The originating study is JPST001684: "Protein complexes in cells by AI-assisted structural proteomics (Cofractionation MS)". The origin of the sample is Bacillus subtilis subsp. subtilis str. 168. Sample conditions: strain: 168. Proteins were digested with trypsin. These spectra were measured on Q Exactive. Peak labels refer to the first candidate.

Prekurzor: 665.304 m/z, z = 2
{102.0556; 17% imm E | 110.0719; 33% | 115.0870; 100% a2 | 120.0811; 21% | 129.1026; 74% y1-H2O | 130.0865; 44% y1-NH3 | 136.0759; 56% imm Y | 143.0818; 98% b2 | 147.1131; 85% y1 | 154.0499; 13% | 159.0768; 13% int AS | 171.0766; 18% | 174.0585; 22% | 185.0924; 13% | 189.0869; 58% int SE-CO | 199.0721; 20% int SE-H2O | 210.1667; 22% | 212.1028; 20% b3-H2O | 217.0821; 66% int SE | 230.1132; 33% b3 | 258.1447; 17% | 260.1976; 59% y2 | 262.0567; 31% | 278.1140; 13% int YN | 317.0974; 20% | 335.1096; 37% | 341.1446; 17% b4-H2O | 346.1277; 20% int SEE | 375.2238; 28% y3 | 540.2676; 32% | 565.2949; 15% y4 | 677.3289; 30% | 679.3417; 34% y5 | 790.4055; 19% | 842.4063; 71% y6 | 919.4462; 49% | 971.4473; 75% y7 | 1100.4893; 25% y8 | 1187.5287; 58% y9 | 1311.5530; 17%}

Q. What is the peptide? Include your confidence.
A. AASEEYNW[+3.9949]DLK 90%